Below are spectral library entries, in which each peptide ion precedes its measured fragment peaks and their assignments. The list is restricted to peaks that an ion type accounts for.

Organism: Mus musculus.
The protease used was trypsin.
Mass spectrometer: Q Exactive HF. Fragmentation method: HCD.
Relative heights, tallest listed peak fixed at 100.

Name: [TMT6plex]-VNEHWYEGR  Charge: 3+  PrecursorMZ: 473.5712
136.076	17	Imm-Y
157.109	2	y1-H2O+
158.092	24	y1-NH3+
159.092	100	Imm-W
175.119	19	y1+
215.114	14	y2-NH3+
230.170	32	whole tag
232.141	49	y2+
249.098	3	internal EH-H2O
265.118	12	internal YE-CO
267.109	3	internal EH
293.113	8	internal YE
296.150	4	internal HW-CO
301.244	15	a1+
322.155	14	internal WY-CO
324.145	3	internal HW
326.146	9	y7+++
329.238	31	b1+
343.172	3	y3-H2O+
344.156	6	y3-NH3+
350.150	4	internal WY
355.196	2	b4++
361.183	12	y3+
381.152	2	internal NEH
415.286	11	a2+
443.282	58	b2+
479.193	3	internal WYE
507.220	5	y4-NH3+
524.246	44	y4+
544.329	61	a3+
572.324	72	b3+
681.389	12	a4+
693.299	2	y5-NH3+
709.383	11	b4+
710.326	33	y5+
847.385	3	y6+
Estimated confidence: high

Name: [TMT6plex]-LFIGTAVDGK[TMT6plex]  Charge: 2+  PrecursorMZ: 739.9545
120.081	16	Imm-F
230.170	100	whole tag
315.259	19	a1+
343.254	40	b1+
376.276	5	y1+
433.297	40	y2+
462.327	5	a2+
490.323	28	b2+
548.324	6	y3+
575.410	4	a3+
603.408	5	b3+
660.430	4	b4+
761.474	4	b5+
832.513	4	b6+
876.499	10	y7+
1046.605	3	b8+
Estimated confidence: high

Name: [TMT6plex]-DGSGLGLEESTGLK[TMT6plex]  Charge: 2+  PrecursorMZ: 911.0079
230.170	100	whole tag
345.197	32	b1+
376.275	60	y1+
402.219	10	b2+
461.258	4	a3+
489.251	22	b3+
489.360	6	y2+
546.273	23	b4+
546.381	24	y3+
631.362	21	a5+
647.430	6	y4+
659.357	9	b5+
716.377	25	b6+
734.461	21	y5+
801.468	5	a7+
829.463	19	b7+
863.504	6	y6+
958.505	18	b8+
1087.548	14	b9+
1162.654	8	y9+
1174.576	7	b10+
Estimated confidence: high

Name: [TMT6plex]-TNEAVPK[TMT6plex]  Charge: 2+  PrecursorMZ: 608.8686
216.098	2	internal NE-CO
230.170	77	whole tag
244.093	8	internal NE
297.119	1	internal NEA-H2O
303.223	7	a1+
315.130	7	internal NEA
331.218	10	b1+
376.275	17	y1+
417.266	4	a2+
445.261	9	b2+
455.318	1	y2-H2O+
473.329	100	y2+
546.309	11	a3+
572.397	6	y3+
574.304	37	b3+
617.346	10	a4+
627.330	2	b4-H2O+
643.436	4	y4+
645.341	60	b4+
716.414	13	a5+
744.409	28	b5+
772.476	2	y5+
886.519	3	y6+
Estimated confidence: high

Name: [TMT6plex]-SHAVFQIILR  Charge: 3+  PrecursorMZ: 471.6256
120.081	61	Imm-F
158.093	12	y1-NH3+
175.119	48	y1+
199.181	16	internal II-CO
214.156	6	internal QI-CO
227.176	12	internal II
227.634	34	b2++
230.170	26	whole tag
242.150	5	internal QI
263.153	12	b3++
271.177	18	y2-NH3+
276.134	33	internal FQ
288.203	13	y2+
317.202	30	b1+
375.203	3	internal VFQ
389.218	5	internal FQI
401.287	21	y3+
426.266	27	a2+
436.251	10	b2-H2O+
454.261	100	b2+
497.303	14	a3+
497.346	3	y4-NH3+
507.286	3	b3-H2O+
514.371	29	y4+
525.298	54	b3+
596.372	5	a4+
624.367	12	b4+
625.402	14	y5-NH3+
642.430	16	y5+
771.436	5	b5+
789.497	30	y6+
888.566	3	y7+
Estimated confidence: high